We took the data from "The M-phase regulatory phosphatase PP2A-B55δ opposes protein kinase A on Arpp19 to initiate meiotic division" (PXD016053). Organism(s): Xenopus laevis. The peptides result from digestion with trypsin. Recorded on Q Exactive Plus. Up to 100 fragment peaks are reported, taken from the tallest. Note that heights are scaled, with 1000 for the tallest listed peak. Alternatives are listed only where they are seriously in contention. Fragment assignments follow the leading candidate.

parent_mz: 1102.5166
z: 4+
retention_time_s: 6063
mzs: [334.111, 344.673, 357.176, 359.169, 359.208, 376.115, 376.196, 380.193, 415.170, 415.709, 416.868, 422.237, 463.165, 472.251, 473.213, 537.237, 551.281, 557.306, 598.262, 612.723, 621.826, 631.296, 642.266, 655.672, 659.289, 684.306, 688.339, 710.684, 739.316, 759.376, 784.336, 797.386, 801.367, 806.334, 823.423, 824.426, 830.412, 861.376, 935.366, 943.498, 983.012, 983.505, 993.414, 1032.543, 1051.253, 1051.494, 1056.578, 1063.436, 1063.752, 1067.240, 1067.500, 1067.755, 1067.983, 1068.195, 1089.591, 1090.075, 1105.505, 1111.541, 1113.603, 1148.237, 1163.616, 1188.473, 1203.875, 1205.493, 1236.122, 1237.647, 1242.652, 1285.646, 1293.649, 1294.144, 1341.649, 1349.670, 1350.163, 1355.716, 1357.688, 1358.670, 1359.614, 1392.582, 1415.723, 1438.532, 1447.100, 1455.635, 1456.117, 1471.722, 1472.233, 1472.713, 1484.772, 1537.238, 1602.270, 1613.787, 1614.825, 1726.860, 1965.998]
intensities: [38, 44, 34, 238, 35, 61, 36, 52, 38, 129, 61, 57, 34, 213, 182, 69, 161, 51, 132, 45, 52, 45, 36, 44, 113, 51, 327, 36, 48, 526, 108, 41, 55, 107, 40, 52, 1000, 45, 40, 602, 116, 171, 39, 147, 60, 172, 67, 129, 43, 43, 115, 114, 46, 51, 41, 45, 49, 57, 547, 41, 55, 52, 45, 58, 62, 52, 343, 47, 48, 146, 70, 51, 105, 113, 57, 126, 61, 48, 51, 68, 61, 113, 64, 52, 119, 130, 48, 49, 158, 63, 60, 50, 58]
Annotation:
422.237: y3
551.281: y4
688.339: y5
344.673: y5^2
759.376: y6
380.193: y6^2
830.412: y7
415.709: y7^2
943.498: y8
472.251: y8^2
1056.578: y9
1113.603: y10
557.306: y10^2
1242.652: y11
621.826: y11^2
1355.716: y12
1484.772: y13
1613.787: y14
983.012: y17^2
655.672: y17^3
1032.543: y18^2
1236.122: y21^2
824.426: y21^3
1293.649: y22^2
1357.688: y23^2
1471.722: y25^2
1068.195: y27^3
801.367: b7
1205.493: b11
598.262: b6-NH3
784.336: b7-NH3
1188.473: b11-NH3
357.176: DLQ internal
359.169: PFN internal
376.115: MED internal
415.170: NNW internal
463.165: WM(ox)E internal
473.213: PFNN internal
659.289: PFNNW internal
983.505: y17^2 13C
1472.233: y25^2 13C
Leading candidate: AAPFNNWM(ox)EGAMEDLQDM(ox)FIVHTIEEIEGLIAAHEQFK
Est. probability: 80%
Competing matches: AAPFNNWM(ox)EGAM(ox)EDLQDMFIVHTIEEIEGLIAAHEQFK 15%; AAPFNNWMEGAM(ox)EDLQDM(ox)FIVHTIEEIEGLIAAHEQFK 5%
Positional isomers that this scan does not fully resolve.
Measured neutral mass: 4406.037 Da